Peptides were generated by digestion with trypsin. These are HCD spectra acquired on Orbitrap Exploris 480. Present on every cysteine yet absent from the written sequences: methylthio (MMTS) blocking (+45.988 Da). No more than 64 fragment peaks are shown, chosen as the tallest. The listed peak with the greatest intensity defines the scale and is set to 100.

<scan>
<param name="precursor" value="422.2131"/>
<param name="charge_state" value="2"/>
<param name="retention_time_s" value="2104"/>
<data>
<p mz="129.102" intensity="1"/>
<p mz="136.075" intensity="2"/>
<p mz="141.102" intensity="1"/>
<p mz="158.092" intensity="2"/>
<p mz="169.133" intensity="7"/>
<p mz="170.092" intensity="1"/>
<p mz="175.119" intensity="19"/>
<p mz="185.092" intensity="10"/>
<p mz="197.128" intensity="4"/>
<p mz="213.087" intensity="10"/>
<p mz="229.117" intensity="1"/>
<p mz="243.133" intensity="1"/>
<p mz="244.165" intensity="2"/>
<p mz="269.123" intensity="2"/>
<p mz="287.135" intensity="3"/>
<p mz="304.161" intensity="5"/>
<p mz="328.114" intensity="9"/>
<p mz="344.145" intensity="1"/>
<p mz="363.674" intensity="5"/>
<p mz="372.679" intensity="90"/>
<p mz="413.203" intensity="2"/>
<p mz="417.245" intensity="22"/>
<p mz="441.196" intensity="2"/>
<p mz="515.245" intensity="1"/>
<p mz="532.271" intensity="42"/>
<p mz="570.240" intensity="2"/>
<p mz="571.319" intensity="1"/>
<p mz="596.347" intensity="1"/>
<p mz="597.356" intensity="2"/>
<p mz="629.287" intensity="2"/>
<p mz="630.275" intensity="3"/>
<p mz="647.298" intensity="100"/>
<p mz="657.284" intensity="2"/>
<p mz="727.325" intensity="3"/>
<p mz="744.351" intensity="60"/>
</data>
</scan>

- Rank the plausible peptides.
  VPDDLER
Confidence: 99%

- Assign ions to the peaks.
  y1-17 at 158.092, a2 at 169.133, y1 at 175.119, int(PD-28) at 185.092, b2 at 197.128, int(PD) at 213.087, int(DL) at 229.117, int(LE) at 243.133, y2-17 at 287.135, y2 at 304.161, int(PDD) at 328.114, int(DDL) at 344.145, y6-18^2+ at 363.674, y6^2+ at 372.679, y3 at 417.245, int(PDDL) at 441.196, y4-17 at 515.245, y4 at 532.271, int(PDDLE) at 570.240, y5-18 at 629.287, y5-17 at 630.275, y5 at 647.298, y6-17 at 727.325, y6 at 744.351